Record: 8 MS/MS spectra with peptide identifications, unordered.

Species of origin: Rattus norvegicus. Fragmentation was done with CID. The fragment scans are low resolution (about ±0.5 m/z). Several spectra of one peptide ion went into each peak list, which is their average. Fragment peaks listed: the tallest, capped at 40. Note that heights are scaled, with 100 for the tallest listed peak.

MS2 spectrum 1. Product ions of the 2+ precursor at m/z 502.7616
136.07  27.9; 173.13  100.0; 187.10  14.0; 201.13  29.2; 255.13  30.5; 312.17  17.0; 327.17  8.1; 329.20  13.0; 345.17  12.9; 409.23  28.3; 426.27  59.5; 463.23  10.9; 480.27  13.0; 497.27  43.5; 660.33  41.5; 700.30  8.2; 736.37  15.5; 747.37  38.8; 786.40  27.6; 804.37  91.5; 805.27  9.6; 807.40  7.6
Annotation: 329.20 (y3+) | 426.27 (y4+) | 497.27 (y5+) | 660.33 (y6+) | 747.37 (y7+) | 804.37 (y8+) | 201.13 (b2+) | 345.17 (b4+) | 255.13 (y2-NH3+) | 312.17 (y3-NH3+) | 409.23 (y4-NH3+) | 786.40 (y8-H2O+) | 327.17 (b4-H2O+) | 173.13 (a2+) | 480.27 (y5-NH3+ or a5+) | 136.07 (Y immonium) | 805.27 (y8+ isotope)
Peptide call: SLGSYAPGPR - 0.99
Intensity explained: 91% | Protein: SH3 and multiple ankyrin repeat domains protein 2 (Shank2, Q9QX74) | Order not fixed by the main ion series: S1-L2, G8-R10

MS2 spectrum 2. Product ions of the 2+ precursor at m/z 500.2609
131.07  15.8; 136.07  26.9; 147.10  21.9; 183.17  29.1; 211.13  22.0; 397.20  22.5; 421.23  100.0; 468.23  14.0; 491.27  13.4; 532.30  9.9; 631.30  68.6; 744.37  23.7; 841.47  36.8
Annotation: 147.10 (y1+) | 397.20 (y3+) | 468.23 (y4+) | 631.30 (y5+) | 744.37 (y6+) | 841.47 (y7+) | 421.23 (y7++) | 532.30 (b5+) | 131.07 (a2+) | 491.27 (parent-H2O++) | 136.07 (Y immonium)
Peptide call: ASPLYASYK - 0.99
Intensity explained: 87% | Protein: Brain-enriched guanylate kinase-associated protein (Begain, O88881) | Order not fixed by the main ion series: A1-S2, S7-Y8

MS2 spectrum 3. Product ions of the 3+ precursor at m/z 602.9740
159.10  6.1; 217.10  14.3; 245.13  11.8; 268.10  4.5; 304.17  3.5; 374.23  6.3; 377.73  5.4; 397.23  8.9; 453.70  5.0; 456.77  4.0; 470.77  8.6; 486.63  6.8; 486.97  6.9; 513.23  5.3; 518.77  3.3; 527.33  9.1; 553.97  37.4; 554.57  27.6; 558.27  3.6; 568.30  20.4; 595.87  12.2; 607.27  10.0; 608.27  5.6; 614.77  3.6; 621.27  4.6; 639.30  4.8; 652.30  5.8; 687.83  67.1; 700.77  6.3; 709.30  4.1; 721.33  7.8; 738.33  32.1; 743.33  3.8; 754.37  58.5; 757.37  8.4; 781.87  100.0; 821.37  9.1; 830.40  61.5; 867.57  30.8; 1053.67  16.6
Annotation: 374.23 (y3+) | 568.30 (y5+) | 867.57 (y7+) | 595.87 (y9++) | 639.30 (y10++) | 687.83 (y11++) | 738.33 (y12++) | 781.87 (y13++) | 830.40 (y14++) | 553.97 (y14+++) | 245.13 (b2+) | 470.77 (b8++) | 217.10 (a2+) | 304.17 (a3+) | 527.33 (y8++ or b9++) | 754.37 (y6+ or b7+) | 1053.67 (y8+ or b9+) | 159.10 (W immonium)
Peptide call: FPSTPSHWLWGHNLK - 0.99
Intensity explained: 77% | Protein: Cytochrome P450 4A2 (Cyp4a2, P20816) | Order not fixed by the main ion series: H7-W8, L9-W10, G11-H12, N13-K15

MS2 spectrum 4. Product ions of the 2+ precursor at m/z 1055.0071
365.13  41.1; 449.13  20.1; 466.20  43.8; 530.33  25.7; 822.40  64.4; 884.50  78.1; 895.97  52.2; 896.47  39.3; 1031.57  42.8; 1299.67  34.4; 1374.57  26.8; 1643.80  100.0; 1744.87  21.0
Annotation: 530.33 (y5+) | 884.50 (y8+) | 1031.57 (y9+) | 1643.80 (y14+) | 822.40 (y14++) | 1744.87 (y15+) | 365.13 (b3+) | 466.20 (b4+) | 449.13 (b4-NH3+)
Peptide call: NSYTPC[+57.0215]LNQFPQELNVGK - 0.90
Intensity explained: 74% | Protein: Protein unc-13 homolog A (Unc13a, Q62768) | Order not fixed by the main ion series: N1-Y3, P5-Q9, P11-E13, L14-K18

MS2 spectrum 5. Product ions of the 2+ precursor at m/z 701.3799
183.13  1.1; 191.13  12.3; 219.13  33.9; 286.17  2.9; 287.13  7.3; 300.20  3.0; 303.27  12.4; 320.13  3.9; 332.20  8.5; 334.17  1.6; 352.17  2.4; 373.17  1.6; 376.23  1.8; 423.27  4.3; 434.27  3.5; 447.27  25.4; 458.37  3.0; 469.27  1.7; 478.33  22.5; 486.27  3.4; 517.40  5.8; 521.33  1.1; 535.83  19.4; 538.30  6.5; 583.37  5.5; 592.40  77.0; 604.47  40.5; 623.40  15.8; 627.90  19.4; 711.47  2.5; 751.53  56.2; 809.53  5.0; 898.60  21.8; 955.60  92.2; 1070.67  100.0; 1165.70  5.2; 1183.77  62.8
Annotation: 303.27 (y2+) | 517.40 (y4+) | 604.47 (y5+) | 751.53 (y6+) | 898.60 (y7+) | 955.60 (y8+) | 478.33 (y8++) | 1070.67 (y9+) | 535.83 (y9++) | 1183.77 (y10+) | 592.40 (y10++) | 627.90 (y11++) | 219.13 (b2+) | 332.20 (b3+) | 447.27 (b4+) | 286.17 (y2-NH3+) | 1165.70 (y10-H2O+) | 583.37 (y10-H2O++) | 486.27 (b5-H2O+) | 191.13 (a2+) | 623.40 (a6+)
Peptide call: FALDGFFSTIRK - 0.99
Intensity explained: 93% | Protein: 11-beta-hydroxysteroid dehydrogenase 1 (Hsd11b1, P16232) | Order not fixed by the main ion series: T9-I10, R11-K12

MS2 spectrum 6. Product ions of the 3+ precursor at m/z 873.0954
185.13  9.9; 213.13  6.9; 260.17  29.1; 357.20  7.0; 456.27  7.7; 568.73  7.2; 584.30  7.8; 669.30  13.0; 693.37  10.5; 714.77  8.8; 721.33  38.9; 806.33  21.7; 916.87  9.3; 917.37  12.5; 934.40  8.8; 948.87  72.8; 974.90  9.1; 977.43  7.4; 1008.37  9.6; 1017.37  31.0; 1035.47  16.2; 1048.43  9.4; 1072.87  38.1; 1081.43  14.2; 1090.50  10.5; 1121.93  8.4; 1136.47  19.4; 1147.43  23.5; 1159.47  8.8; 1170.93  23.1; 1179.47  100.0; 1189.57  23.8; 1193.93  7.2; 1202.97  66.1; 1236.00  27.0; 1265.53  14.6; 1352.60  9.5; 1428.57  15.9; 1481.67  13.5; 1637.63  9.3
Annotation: 260.17 (y2+) | 669.30 (y5+) | 806.33 (y6+) | 934.40 (y7+) | 1035.47 (y8+) | 1136.47 (y9+) | 568.73 (y9++) | 1265.53 (y10+) | 1428.57 (y11+) | 714.77 (y11++) | 948.87 (y17++) | 1017.37 (y18++) | 1081.43 (y19++) | 1159.47 (y21++) | 1202.97 (y22++) | 213.13 (b2+) | 456.27 (b5+) | 584.30 (b6+) | 721.33 (b7+) | 1090.50 (b12+) | 1189.57 (b13+) | 1352.60 (b14+) | 1481.67 (b15+) | 974.90 (b19++) | 1048.43 (b20++) | 1179.47 (b22++) | 1236.00 (b23++) | 917.37 (y7-NH3+) | 1008.37 (y18-H2O++) | 1193.93 (y22-H2O++) | 185.13 (a2+) | 693.37 (a7+) | 1072.87 (y19-H2O++ or y19-NH3++) | 1121.93 (b21++ or y20-H2O++) | 1170.93 (b22-NH3++ or b22-H2O++)
Peptide call: LVSGVQHPGSAGVYETTQHFM[+15.9949]DIK - 0.99
Intensity explained: 93% | Protein: Protein ERGIC-53 (Lman1, Q62902) | Order not fixed by the main ion series: L1-V2, G4-V5, P8-G12, M21-D22

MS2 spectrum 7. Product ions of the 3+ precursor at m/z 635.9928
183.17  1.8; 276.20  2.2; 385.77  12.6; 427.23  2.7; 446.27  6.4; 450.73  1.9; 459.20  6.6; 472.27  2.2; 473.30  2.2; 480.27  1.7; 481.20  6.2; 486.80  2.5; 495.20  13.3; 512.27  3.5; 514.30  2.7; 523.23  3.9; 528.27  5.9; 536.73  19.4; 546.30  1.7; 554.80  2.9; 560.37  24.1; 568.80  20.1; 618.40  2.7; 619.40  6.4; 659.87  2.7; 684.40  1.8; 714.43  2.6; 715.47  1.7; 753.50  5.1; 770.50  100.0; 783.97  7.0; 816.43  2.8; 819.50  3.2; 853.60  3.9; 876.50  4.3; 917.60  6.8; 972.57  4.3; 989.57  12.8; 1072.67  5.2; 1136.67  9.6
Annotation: 446.27 (y4+) | 560.37 (y5+) | 770.50 (y7+) | 385.77 (y7++) | 917.60 (y8+) | 459.20 (y8++) | 276.20 (b2+) | 819.50 (b6+) | 876.50 (b7+) | 989.57 (b8+) | 495.20 (b8++) | 1136.67 (b9+) | 568.80 (b9++) | 753.50 (y7-NH3+) | 972.57 (b8-NH3+)
Peptide call: FKHENYGLM[+15.9949]PLNGTLR - 0.90
Intensity explained: 70% | Protein: Flavin-containing monooxygenase 3 (Fmo3, Q9EQ76) | Order not fixed by the main ion series: F1-K2, H3-Y6, P10-L11, G13-R16

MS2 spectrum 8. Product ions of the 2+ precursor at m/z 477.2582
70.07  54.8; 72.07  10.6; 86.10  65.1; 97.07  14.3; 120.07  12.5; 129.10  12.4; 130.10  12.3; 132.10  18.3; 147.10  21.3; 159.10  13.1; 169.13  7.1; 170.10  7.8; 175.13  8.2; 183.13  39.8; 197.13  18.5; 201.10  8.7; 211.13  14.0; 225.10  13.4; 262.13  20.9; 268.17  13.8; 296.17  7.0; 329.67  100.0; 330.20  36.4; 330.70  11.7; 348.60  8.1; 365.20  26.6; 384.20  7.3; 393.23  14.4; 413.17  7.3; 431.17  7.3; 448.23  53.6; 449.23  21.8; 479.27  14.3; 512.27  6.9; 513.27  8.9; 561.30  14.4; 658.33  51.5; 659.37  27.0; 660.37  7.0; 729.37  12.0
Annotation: 147.10 (y1+) | 262.13 (y2+) | 448.23 (y3+) | 561.30 (y4+) | 658.33 (y5+) | 329.67 (y5++) | 729.37 (y6+) | 225.10 (b2+) | 296.17 (b3+) | 393.23 (b4+) | 129.10 (y1-H2O+) | 431.17 (y3-NH3+) | 197.13 (a2+) | 268.17 (a3+) | 365.20 (y6++ or a4+) | 70.07 (P immonium) | 86.10 (L/I immonium) | 159.10 (W immonium) | 449.23 (y3+ isotope) | 659.37 (y5+ isotope)
Peptide call: Q[-17.0265]LAPIWDK - 0.99
Intensity explained: 69% | Protein: Protein disulfide-isomerase (P4hb, P04785) | Order not fixed by the main ion series: Q1-L2